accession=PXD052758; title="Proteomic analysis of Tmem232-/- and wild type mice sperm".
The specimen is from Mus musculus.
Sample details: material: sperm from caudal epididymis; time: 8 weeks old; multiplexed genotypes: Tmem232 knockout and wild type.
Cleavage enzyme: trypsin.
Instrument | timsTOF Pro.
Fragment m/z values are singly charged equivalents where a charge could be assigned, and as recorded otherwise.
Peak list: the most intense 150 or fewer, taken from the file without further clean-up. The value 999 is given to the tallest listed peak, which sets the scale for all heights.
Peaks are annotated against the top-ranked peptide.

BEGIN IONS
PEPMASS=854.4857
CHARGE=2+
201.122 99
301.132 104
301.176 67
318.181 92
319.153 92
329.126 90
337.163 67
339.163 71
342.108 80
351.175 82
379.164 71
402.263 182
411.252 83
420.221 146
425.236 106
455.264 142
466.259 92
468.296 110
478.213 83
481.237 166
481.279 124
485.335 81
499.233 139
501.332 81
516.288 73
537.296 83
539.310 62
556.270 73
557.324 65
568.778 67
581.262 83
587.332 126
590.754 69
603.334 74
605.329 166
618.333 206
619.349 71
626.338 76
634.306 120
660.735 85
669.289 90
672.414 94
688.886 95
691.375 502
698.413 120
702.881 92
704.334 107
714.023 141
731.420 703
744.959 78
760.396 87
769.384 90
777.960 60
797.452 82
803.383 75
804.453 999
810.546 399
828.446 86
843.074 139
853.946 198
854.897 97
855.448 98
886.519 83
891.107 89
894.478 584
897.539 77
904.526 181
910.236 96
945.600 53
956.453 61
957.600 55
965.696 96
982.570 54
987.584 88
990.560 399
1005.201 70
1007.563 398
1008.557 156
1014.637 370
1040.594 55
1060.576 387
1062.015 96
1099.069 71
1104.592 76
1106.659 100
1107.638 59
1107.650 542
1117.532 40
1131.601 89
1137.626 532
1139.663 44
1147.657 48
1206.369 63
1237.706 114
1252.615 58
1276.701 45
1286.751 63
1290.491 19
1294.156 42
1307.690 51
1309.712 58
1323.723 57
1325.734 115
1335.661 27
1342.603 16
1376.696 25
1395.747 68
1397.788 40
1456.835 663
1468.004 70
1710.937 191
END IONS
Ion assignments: 201.122: b2+ | 420.221: y4+ | 516.288: y5-NH3+ | 688.886: y14-H2O++ | 691.375: y7+ | 804.453: y8+ | 886.519: b9-H2O+ | 904.526: b9+ | 990.560: y10+ | 1137.626: y11+ | 1323.723: y13+
Best hit: TVLASVFSVLSAISASR - 0.90
PTMs: none | Elemental formula: C76H130N20O24 | Calculated monoisotopic mass: 1706.9567 Da | Mass error: +0.1 ppm | Explained intensity: 21% | Bonds covered: 7 of 16 | Protein match: Protein SAAL1 (Saal1, Q9D2C2) | Residues: 321-337 | Protein's organism: Mus musculus | Neutral mass: 1706.957 Da | Residues the ladder does not order: T1-V2, L3-A4, S5-V6, S8-V9, S11-I13, S14-R17